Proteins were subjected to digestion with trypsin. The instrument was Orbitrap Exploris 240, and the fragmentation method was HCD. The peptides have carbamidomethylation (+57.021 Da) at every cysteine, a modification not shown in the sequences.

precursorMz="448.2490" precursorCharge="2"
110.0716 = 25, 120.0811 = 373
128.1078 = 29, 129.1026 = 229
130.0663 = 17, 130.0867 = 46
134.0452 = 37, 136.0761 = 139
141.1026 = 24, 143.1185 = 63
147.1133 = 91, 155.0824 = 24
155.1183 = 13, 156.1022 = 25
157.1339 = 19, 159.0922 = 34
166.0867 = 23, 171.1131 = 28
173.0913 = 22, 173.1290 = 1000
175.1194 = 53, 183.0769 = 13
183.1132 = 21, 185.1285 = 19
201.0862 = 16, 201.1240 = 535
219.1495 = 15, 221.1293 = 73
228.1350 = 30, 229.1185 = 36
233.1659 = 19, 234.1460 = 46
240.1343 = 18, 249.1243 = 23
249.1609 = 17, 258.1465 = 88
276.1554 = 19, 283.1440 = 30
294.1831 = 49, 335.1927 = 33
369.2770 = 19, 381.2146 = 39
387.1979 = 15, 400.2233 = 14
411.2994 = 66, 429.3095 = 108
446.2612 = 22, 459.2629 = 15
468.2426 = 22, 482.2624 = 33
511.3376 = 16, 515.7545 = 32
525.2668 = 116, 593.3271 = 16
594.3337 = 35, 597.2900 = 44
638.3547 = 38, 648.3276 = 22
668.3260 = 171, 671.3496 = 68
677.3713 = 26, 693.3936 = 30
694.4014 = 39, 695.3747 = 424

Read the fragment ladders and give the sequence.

Taking the precursor at m/z 448.2490 with its charge of 2+, we get a neutral mass of 894.483 Da.

y series, read from the C-terminus, beginning at water plus a proton (19.018):
y1 147.1133: +128.0955 = K
y2 294.1831: +147.0698 = F
y3 381.2146: +87.0315 = S
y4 468.2426: +87.0280 = S
y5 525.2668: +57.0242 = G
y6 638.3547: +113.0879 = L/I
y7 695.3747: +57.0200 = G
Last y ion to MH+: 200.12 = tentatively L/I + S, or T + V, order unknown

b ions read from the N-terminal end; the starting point is a proton (1.007):
b2 201.1240: +200.1167 = tentatively L/I + S, or T + V, order unknown
b3 258.1465: +57.0225 = G

Together the steps give <200.1167>GLGSSFK, with each open stretch written as its mass. Mass does not tell L from I, so L stands for either.

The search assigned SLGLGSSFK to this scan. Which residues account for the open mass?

SL accounts for the 200.1167 gap (calc. 200.116).
Calculated mass 894.481 Da; observed 894.483 Da.

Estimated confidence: very strong
Fragment assignments: 120.0811 (Imm-F) | 129.1026 (y1-H2O) | 130.0867 (y1-NH3) | 143.1185 (int(LG-CO)) | 147.1133 (y1) | 171.1131 (int(LG)) | 173.1290 (a2) | 183.1132 (b2-H2O) | 201.1240 (b2) | 228.1350 (int(GLG)) | 240.1343 (b3-H2O) | 258.1465 (b3) | 294.1831 (y2) | 381.2146 (y3) | 468.2426 (y4) | 525.2668 (y5) | 638.3547 (y6) | 677.3713 (y7-H2O) | 695.3747 (y7)
Another precursor seems to contribute: DIADFTSK, charge 2, m/z 448.72; its peaks: 229.1185 (b2) | 234.1460 (y2) | 335.1927 (y3) | 482.2624 (y4) | 597.2900 (y5) | 668.3260 (y6)